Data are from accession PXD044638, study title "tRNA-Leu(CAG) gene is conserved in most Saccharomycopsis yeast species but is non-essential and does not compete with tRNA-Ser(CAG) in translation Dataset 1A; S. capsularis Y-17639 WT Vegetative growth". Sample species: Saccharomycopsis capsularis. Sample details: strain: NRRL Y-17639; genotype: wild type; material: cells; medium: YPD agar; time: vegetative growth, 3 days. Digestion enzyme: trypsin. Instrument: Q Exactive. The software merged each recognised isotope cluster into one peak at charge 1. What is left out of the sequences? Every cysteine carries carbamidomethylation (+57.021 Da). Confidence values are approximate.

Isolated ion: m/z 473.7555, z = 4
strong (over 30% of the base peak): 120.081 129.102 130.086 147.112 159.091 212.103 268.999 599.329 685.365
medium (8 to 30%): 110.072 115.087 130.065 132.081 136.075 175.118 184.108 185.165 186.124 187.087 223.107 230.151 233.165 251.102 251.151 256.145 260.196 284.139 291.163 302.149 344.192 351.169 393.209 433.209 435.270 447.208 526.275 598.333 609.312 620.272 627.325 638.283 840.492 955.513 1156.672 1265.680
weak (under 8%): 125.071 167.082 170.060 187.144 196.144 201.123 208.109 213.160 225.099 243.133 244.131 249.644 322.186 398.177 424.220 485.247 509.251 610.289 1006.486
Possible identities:
#1 TKNPWPNVDSHSGVLLK, very high, 99%
Mods: none
Elemental formula: C85H134N24O25
Calculated monoisotopic mass: 1890.9952 Da
Matched intensity: 43%
Precursor neutral mass: 1890.993 Da
Marked peaks:
110.072,imm H
129.102,y1-H2O
130.086,y1-NH3
147.112,y1
159.091,imm W
187.144,y3 2+
230.151,b2
260.196,y2
344.192,b3
424.220,b4-NH3
526.275,internal KNPW
599.329,a5
609.312,b5-H2O
627.325,b5
840.492,y8
955.513,y9
1265.680,y12